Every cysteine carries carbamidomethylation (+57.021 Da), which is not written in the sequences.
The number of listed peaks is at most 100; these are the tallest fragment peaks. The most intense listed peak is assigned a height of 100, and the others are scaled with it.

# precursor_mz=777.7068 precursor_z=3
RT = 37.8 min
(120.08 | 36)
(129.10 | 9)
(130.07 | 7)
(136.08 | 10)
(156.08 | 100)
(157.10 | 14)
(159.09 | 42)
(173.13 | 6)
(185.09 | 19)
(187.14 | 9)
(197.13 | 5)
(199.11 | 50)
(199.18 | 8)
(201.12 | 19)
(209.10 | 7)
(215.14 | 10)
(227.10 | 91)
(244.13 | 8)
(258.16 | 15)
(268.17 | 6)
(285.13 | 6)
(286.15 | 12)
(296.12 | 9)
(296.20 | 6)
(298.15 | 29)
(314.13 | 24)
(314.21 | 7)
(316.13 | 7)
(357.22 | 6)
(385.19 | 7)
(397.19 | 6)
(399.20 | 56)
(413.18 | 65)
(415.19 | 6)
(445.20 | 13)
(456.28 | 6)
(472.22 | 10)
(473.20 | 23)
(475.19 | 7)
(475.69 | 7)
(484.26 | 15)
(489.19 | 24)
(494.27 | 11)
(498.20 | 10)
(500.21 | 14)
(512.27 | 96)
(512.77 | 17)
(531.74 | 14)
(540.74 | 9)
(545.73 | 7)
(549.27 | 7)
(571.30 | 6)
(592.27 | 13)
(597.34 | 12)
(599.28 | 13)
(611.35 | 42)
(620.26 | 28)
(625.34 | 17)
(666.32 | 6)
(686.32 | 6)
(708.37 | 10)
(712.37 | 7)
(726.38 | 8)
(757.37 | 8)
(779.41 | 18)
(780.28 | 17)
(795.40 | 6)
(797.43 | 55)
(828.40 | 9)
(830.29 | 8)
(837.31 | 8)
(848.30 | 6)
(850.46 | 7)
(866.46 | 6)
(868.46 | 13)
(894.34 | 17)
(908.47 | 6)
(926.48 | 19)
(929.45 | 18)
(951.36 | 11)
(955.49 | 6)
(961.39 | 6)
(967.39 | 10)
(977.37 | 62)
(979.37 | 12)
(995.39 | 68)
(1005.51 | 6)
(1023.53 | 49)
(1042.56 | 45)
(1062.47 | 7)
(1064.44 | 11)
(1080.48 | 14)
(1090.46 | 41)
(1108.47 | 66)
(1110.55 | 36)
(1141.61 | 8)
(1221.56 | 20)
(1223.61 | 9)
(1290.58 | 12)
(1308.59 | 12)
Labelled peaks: y1+ +H (156.08), y3+ +AA (298.15), y4+ +T (399.20), y6+ +VL (611.35), y7+ +W (797.43), y8+ +E (926.48), y9+ +P (1023.53), y10+ +S (1110.55), b4+ (473.20), b5+ +F (620.26), b7+ +CG (837.31), b8+ +G (894.34), b9+ +T (995.39), b9++ (498.20), b10+ +L (1108.47), b11+ +I (1221.56), b12+ +S (1308.59), y2-H2O+ (209.10), y5-H2O+ (494.27), y7-H2O+ (779.41), y8-H2O+ (908.47), y9-H2O+ (1005.51), b9-H2O+ (977.37), b9-H2O++ (489.19), b10-H2O+ (1090.46), b10-H2O++ (545.73), b12-H2O+ (1290.58), a4+ (445.20), a5+ (592.27), a9+ (967.39), a10+ (1080.48), int(SP-CO) (157.10), int(IS-CO) (173.13), int(SP) (185.09), int(TL-CO) (187.14), int(TL-H2O) (197.13), int(PE-CO) (199.11), int(IS) (201.12), int(TL) (215.14), int(PE) (227.10), int(TAA) (244.13), int(HF) (285.13), int(WV) (286.15), int(SPE-H2O) (296.12), int(LIS-H2O) (296.20), int(SPE) (314.13), int(LIS) (314.21), int(EW) (316.13), int(EWV-H2O) (397.19), int(PEW) (413.18), int(EWV) (415.19), int(SPEW) (500.21), int(PEWVL) (625.34), int(PEWVLT) (726.38), F immonium (120.08), W immonium (159.09)
Top candidate: FGMHFCGGTLISPEWVLTAAH [almost certain]
Monoisotopic mass: 2330.0976 Da
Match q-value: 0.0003
Protein's organism: Homo sapiens
Specificity: one end was not made by the enzyme
Order not fixed by the main ion series: F1-H4, C6-G7, V16-L17

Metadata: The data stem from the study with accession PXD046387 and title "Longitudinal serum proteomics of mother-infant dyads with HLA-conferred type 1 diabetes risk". The sample under study is from Homo sapiens. Conditions of this sample: material: serum; clinical group: HLA-conferred type 1 diabetes risk; time: time of delivery. The proteins had been digested by trypsin. The spectra come from Q Exactive HF, and fragmentation was by HCD.